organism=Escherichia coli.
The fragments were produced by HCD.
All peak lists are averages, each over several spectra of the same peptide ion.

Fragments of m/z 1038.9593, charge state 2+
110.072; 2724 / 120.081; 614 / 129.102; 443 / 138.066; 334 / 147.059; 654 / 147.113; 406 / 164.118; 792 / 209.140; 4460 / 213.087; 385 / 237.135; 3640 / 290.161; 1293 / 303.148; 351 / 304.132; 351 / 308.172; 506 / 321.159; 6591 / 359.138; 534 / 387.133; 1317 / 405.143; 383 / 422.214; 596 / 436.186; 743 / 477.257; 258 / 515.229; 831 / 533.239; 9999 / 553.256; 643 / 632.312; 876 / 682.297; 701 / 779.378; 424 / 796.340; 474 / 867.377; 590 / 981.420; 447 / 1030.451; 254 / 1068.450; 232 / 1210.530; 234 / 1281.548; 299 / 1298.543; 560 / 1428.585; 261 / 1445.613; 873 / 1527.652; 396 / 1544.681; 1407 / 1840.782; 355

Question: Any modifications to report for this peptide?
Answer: Yes, it bears propionamide on C17.

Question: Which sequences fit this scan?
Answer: HVANMENANSTEFVPDC[Propionamide]K
Probability correct: 99%

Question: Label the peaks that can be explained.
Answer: y1 147.113, y2 321.159, y3 436.186, y4 533.239, y5 632.312, y6 779.378, y10 1210.530, y16 1840.782, b2 237.135, b3 308.172, b4 422.214, b5 553.256, b6 682.297, b7 796.340, b8 867.377, b9 981.420, b10 1068.450, b12 1298.543, b13 1445.613, b14 1544.681, y1-H2O 129.102, y2-H2O 303.148, y2-NH3 304.132, y4-H2O 515.229, b3-H2O 290.161, b13-NH3 1428.585, b14-NH3 1527.652, a2 209.140, p-NH3²⁺ 1030.451, PD internal 213.087, PDC[Propionamide] internal 387.133, imm(H) 110.072, imm(F) 120.081

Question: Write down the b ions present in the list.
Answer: b2, b3, b4, b5, b6, b7, b8, b9, b10, b12, b13 and b14.

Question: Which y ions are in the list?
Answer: y1, y2, y3, y4, y5, y6, y10 and y16.